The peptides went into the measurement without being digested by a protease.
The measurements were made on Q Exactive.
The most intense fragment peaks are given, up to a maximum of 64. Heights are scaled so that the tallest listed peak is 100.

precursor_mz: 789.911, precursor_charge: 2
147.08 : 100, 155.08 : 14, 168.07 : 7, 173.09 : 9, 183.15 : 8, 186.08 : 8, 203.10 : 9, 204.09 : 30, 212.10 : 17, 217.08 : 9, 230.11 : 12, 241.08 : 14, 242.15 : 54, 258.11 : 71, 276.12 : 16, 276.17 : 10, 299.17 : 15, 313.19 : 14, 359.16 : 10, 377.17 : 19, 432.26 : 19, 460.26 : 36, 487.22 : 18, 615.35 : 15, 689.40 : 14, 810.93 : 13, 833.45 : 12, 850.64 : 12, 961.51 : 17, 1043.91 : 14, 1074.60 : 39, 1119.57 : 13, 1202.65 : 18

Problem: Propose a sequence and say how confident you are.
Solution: AGLAFKTSQGLQTEQ
Certainty: 99%

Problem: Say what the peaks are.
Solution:
y1 +Q: 147.08
y2 +E: 276.12
y3 +T: 377.17
y10: 1119.57
b3 +AGL: 242.15
b4 +A: 313.19
b5 +F: 460.26
b7 +KT: 689.40
b10 +SQG: 961.51
b11 +L: 1074.60
b12 +Q: 1202.65
y2-H2O: 258.11
y3-H2O: 359.16
y4-H2O: 487.22
a5: 432.26
int(QT-H2O): 212.10
int(QT): 230.11
int(FK): 276.17
int(QGL): 299.17

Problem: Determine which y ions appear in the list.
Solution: y1, y2, y3 and y10.

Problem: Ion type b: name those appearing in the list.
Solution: b3, b4, b5, b7, b10, b11 and b12.

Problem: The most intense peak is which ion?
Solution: The peak at m/z 147.08 belongs to y1, i.e. the last residue (Q), charge 1+.